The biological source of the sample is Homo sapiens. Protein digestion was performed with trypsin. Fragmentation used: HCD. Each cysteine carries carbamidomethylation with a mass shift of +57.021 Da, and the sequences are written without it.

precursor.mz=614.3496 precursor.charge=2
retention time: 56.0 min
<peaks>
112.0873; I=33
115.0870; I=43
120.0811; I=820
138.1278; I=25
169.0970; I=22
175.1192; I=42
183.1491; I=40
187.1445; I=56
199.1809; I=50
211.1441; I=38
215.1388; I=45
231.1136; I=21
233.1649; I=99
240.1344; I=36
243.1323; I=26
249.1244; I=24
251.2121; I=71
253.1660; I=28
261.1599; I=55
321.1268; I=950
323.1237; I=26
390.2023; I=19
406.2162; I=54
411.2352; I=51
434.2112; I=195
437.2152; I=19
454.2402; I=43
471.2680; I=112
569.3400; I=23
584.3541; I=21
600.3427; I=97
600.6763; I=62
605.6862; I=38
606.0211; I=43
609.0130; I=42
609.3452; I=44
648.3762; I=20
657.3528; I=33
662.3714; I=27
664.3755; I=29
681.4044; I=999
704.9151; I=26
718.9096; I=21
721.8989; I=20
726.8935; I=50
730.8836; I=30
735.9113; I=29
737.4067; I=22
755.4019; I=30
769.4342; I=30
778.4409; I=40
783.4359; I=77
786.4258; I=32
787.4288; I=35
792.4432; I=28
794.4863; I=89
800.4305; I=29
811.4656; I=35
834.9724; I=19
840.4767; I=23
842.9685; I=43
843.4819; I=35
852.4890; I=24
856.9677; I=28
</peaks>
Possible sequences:
#1 (ac)-MFLLPLPAAGR, probability 0.99
Precursor error: +0.1 ppm; Matched intensity: 69%; Order not fixed by the main ion series: M1-F2, P7-G10
Assigned peaks:
imm R-NH3 112.09
imm F 120.08
internal-PA 169.10
y1 175.12
internal-LP-CO 183.15
internal-LP 211.14
internal-FL-CO 233.16
internal-PAA 240.13
internal-FL 261.16
b2 321.13
a3 406.22
b3 434.21
y5-NH3 454.24
y5 471.27
y6 584.35
y7-NH3 664.38
y7 681.40
y8 794.49